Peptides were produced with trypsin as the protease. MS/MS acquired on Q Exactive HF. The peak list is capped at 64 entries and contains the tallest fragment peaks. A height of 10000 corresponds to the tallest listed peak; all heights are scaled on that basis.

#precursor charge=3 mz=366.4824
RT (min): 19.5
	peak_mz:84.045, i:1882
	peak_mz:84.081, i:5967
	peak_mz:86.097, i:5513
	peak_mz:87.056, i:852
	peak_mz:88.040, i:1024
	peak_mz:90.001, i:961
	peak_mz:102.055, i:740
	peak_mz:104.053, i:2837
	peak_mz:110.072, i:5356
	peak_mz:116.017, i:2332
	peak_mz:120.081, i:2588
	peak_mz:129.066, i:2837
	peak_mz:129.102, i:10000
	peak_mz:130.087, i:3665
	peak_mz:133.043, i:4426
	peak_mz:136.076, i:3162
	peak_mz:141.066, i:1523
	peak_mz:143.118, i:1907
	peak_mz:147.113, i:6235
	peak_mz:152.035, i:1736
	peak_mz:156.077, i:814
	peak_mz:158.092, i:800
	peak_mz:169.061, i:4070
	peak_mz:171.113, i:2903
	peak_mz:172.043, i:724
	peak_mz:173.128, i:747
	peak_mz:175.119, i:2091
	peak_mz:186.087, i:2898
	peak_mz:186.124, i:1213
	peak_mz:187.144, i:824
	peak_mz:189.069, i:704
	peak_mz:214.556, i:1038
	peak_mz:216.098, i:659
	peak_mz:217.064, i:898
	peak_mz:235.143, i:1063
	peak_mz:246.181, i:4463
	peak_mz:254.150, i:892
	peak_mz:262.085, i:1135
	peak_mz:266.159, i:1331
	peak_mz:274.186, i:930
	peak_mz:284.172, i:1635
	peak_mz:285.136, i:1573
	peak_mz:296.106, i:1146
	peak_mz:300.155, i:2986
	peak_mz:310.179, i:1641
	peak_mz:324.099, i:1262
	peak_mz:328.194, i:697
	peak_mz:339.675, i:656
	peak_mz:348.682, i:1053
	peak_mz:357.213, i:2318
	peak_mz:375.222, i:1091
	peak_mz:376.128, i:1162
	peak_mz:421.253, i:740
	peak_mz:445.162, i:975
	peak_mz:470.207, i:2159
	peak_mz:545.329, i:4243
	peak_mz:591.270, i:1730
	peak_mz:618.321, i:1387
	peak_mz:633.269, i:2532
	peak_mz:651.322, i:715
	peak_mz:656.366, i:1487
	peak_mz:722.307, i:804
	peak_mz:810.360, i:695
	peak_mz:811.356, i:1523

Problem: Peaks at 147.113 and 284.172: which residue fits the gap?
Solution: Subtraction gives 137.059, which matches the residue mass of histidine (H) (137.059).

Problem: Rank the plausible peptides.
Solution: C[Carbamidomethyl]TNMC[Carbamidomethyl]FHK
Estimated confidence: near certain
Other candidates: none in contention

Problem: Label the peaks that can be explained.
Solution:
- immonium K-NH3, 84.081
- immonium N, 87.056
- immonium M, 104.053
- immonium H, 110.072
- immonium F, 120.081
- y1-H2O, 129.102
- y1-NH3, 130.087
- a1, 133.043
- y1, 147.113
- b2, 262.085
- y2-H2O, 266.159
- y2, 284.172
- b3, 376.128
- int C[Carbamidomethyl]FH, 445.162
- y4, 591.270
- y5, 722.307

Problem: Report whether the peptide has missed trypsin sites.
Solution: The peptide contains none.

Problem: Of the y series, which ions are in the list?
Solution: y1, y2, y4 and y5.